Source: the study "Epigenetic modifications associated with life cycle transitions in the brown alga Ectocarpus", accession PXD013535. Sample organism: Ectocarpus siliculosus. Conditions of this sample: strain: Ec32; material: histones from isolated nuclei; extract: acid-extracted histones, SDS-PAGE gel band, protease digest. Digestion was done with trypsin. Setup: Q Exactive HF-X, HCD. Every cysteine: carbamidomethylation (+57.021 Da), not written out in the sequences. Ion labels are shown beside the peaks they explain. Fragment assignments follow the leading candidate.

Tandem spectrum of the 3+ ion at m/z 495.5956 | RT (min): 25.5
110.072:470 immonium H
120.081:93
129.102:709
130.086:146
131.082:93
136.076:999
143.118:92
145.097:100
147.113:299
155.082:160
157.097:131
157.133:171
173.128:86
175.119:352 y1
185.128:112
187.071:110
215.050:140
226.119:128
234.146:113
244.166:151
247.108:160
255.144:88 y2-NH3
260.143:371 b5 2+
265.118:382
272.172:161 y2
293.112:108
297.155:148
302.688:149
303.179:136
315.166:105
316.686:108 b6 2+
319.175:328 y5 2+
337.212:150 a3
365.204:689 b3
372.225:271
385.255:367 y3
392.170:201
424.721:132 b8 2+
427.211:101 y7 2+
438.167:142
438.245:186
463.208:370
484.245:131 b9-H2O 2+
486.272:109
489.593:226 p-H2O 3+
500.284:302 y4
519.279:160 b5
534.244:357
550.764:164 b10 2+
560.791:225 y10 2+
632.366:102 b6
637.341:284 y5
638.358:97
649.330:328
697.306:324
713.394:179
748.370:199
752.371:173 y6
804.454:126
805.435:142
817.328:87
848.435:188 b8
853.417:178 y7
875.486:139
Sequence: RAHPGLTDHDLPR
Probability: 0.99
Modified residues: none
Formula: C63H101N23O19
Theoretical neutral mass: 1483.7644 Da
Explained intensity: 40%
Bonds covered: 9 of 12
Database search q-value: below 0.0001
Protein: EF-hand domain-containing protein (Esi_0060_0090, D8LQT7)
Protein positions: 190-202
Protein's organism: Ectocarpus siliculosus
Residues the ladder does not order: R1-H3, P4-G5